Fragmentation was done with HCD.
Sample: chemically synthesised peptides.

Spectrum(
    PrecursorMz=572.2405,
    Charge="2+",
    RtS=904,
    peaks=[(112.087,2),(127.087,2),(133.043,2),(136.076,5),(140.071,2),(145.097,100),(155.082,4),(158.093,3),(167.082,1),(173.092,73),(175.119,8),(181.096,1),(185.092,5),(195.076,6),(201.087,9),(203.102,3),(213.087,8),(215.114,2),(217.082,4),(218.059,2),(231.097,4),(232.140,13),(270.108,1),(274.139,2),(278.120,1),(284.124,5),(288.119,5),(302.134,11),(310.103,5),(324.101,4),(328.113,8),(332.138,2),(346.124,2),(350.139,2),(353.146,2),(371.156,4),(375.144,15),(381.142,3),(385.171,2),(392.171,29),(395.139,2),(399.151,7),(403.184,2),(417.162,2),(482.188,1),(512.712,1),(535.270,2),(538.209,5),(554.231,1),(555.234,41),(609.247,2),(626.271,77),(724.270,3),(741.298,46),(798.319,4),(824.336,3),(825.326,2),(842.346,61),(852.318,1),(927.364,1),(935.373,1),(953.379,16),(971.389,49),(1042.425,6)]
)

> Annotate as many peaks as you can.
175.119 (y1); 232.140 (y2); 392.171 (y3); 555.234 (y4); 626.271 (y5); 741.298 (y6); 371.156 (y6++); 842.346 (y7); 971.389 (y8); 1042.425 (y9); 173.092 (b2); 302.134 (b3); 403.184 (b4); 158.093 (y1-NH3); 215.114 (y2-NH3); 375.144 (y3-NH3); 538.209 (y4-NH3); 609.247 (y5-NH3); 724.270 (y6-NH3); 824.336 (y7-H2O); 825.326 (y7-NH3); 953.379 (y8-H2O); 512.712 (y9-H2O++); 155.082 (b2-H2O); 284.124 (b3-H2O); 385.171 (b4-H2O); 145.097 (a2); 274.139 (a3); 201.087 (internal-AE); 203.102 (internal-ET-CO); 213.087 (internal-ET-H2O); 217.082 (internal-TD); 218.059 (internal-C(cam)G); 231.097 (internal-ET); 270.108 (internal-TDA-H2O); 288.119 (internal-TDA); 324.101 (internal-YC(cam)); 328.113 (internal-ETD-H2O); 346.124 (internal-ETD); 395.139 (internal-AYC(cam)); 417.162 (internal-AETD); 112.087 (imm R-NH3); 133.043 (imm C(cam)); 136.076 (imm Y)

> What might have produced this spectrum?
{"TAETDAYC(cam)GR": "99%"}

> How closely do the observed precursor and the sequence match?
The theoretical m/z is 572.2404, which gives an error of +0.2 ppm.

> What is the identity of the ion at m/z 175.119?
m/z 175.119 is assigned as y1, that is, the last residue (R), charge 1+.